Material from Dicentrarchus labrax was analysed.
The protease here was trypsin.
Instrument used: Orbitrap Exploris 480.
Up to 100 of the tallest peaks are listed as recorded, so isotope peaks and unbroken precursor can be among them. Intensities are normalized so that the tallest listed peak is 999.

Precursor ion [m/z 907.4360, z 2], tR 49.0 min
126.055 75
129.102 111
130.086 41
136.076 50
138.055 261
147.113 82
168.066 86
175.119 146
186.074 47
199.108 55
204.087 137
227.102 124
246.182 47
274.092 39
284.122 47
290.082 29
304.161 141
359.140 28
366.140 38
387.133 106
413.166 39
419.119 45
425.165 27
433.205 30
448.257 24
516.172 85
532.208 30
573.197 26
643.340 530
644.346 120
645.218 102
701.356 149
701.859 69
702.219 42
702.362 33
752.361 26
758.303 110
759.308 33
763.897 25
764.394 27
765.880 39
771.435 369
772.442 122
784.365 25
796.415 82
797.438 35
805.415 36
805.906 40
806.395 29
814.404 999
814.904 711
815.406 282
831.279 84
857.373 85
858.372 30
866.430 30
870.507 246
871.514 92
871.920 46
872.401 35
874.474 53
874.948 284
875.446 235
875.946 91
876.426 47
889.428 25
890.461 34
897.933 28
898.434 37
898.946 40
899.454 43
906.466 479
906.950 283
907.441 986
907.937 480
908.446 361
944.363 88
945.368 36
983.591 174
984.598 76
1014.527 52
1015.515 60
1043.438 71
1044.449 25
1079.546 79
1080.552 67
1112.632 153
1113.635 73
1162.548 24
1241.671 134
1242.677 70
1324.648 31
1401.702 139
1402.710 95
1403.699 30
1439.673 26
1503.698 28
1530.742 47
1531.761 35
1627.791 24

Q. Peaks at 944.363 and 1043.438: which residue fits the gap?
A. They sit 99.075 apart, and that matches valine (V) (residue mass 99.068).

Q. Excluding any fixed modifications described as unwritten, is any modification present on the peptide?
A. Yes, namely carbamidomethylation on C5.

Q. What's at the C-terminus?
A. R, that is, arginine.

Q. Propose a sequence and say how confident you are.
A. ADPEC(cam)EELVKPLEER
Match confidence: almost certain, 99%

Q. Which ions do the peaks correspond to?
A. y1 +R = 175.12 | y2 +E = 304.16 | y3 +E = 433.21 | y5 +PL = 643.34 | y6 +K = 771.44 | y7 +V = 870.51 | y8 +L = 983.59 | y9 +E = 1112.63 | y10 +E = 1241.67 | y11 +C(cam) = 1401.70 | y11^2 = 701.36 | y12 +E = 1530.74 | y12^2 = 765.88 | y13 +P = 1627.79 | y13^2 = 814.40 | y14^2 +D = 871.92 | b3 +ADP = 284.12 | b4 +E = 413.17 | b5 +C(cam) = 573.20 | b7 +EE = 831.28 | b8 +L = 944.36 | b9 +V = 1043.44 | precursor-18^2 = 898.43 | internal-PE-28 = 199.11 | internal-PE = 227.10 | internal-EC(cam) = 290.08 | internal-PEC(cam) = 387.13 | internal-PEC(cam)E = 516.17 | internal-C(cam)EEL = 532.21 | internal-PEC(cam)EE = 645.22 | internal-PEC(cam)EEL = 758.30 | y5 M+1 = 644.35 | y11^2 M+1 = 701.86 | y11^2 M+2 = 702.36 | internal-PEC(cam)EEL M+1 = 759.31 | y6 M+1 = 772.44 | y13^2 M+1 = 814.90 | y13^2 M+2 = 815.41 | y7 M+1 = 871.51 | b8 M+1 = 945.37 | y8 M+1 = 984.60 | b9 M+1 = 1044.45 | y9 M+1 = 1113.64 | y10 M+1 = 1242.68 | y11 M+1 = 1402.71

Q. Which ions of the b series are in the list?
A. b3, b4, b5, b7, b8 and b9.